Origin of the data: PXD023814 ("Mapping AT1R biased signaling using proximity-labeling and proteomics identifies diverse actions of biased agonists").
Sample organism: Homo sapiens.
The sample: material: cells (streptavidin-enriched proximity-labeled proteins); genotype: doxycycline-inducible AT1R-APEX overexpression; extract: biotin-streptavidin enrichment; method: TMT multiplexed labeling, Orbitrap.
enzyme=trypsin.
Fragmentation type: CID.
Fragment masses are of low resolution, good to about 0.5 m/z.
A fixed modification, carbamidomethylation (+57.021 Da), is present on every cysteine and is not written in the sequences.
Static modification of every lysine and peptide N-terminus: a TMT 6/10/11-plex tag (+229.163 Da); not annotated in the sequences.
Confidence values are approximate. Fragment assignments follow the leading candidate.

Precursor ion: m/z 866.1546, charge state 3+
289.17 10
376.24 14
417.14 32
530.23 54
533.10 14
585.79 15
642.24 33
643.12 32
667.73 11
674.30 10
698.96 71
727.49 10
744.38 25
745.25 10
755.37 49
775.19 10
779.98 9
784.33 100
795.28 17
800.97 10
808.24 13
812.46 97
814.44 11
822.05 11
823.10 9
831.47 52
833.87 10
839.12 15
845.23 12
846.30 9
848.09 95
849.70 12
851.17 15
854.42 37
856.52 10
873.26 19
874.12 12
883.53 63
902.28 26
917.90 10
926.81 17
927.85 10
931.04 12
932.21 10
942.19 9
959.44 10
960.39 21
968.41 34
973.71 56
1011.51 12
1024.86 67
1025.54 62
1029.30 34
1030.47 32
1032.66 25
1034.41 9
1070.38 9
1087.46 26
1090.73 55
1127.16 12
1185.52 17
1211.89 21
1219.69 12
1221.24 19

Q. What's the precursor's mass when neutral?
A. Applying (m/z − 1.00728) × 3 yields 2595.442 Da.

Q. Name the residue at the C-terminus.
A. Arginine, i.e. R.

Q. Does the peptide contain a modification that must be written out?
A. Modifications to report: none.

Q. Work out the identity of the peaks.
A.
289.17	y(2)
417.14	y(3)
530.23	y(4)
744.38	y(6)
831.47	y(7)
1030.47	y(10)
1087.46	y(11)
1127.16	y(22)(2+)
674.30	b(4)
873.26	b(6)
960.39	b(7)
698.96	b(11)(2+)
755.37	b(12)(2+)
784.33	b(13)(2+)
812.46	b(14)(2+)
848.09	b(15)(2+)
883.53	b(16)(2+)
1090.73	b(20)(2+)
1211.89	b(22)(2+)
839.12	b(15)-H2O(2+)
968.41	b(18)-H2O(2+)
926.81	b(17)(2+) or y(18)(2+)
874.12	b(6) isotope

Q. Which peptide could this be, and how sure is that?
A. NAQMAQSPILLLGGAASTLLQNR - 99%

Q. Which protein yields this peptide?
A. 2-hydroxyacyl-CoA lyase 2 (ILVBL, A1L0T0), residues 135 to 157.